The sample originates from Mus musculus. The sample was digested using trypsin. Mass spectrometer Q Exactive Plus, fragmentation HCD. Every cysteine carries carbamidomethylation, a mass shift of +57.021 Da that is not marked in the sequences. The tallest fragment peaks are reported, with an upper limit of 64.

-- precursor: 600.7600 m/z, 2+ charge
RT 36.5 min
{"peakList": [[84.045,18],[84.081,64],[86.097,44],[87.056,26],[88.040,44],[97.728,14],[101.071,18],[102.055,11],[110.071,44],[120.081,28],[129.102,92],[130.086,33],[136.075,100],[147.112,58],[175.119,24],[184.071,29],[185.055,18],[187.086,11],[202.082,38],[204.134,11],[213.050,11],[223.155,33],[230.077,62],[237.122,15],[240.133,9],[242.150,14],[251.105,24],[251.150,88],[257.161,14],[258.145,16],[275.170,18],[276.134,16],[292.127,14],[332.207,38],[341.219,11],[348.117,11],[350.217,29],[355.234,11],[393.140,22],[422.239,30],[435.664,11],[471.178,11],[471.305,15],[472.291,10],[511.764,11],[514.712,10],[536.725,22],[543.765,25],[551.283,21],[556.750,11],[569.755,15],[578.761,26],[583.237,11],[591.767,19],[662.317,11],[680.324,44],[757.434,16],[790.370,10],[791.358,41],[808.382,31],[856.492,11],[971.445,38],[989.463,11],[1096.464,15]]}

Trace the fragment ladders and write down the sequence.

Given a precursor m/z of 600.7600 and a charge of 2+, the neutral mass equals 1199.505 Da.

y ladder from the C-terminus, baseline water + proton = 19.018:
y1 147.112: +128.094 = K
y2 275.170: +128.058 = Q
y3 422.239: +147.069 = F
y4 551.283: +129.044 = E
y5 680.324: +129.041 = E
y6 808.382: +128.058 = Q
y7 971.445: +163.063 = Y
MH+ - last y ion: 229.07 = possibly D + N (order not shown)

Reading the b ions from the N-terminus, with a proton (1.007) as the start:
b2 230.077: +229.070 = possibly D + N (order not shown)
b3 393.140: +163.063 = Y

Reading, N- to C-terminus: [gap 229.070]YQEEFQK (unresolved stretches are given as masses).

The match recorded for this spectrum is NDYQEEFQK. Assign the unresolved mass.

Gap 229.070 -> ND (229.070)
The whole peptide comes to 1199.509 Da, against 1199.505 measured.

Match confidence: 99%
Matched peaks:
m/z 136.075: imm. Y
m/z 129.102: y1-18
m/z 84.081: imm. K-17
m/z 230.077: b2
m/z 147.112: y1
m/z 680.324: y5
m/z 88.040: imm. D
m/z 791.358: y6-17
m/z 971.445: y7
m/z 202.082: a2
m/z 130.086: y1-17
m/z 808.382: y6
m/z 422.239: y3
m/z 120.081: imm. F
m/z 87.056: a1
m/z 393.140: b3
m/z 551.283: y4
m/z 275.170: y2
m/z 101.071: imm. Q
m/z 84.045: imm. E-18
m/z 258.145: y2-17
m/z 257.161: y2-18
m/z 102.055: imm. E
m/z 662.317: y5-18
m/z 213.050: b2-17
m/z 790.370: y6-18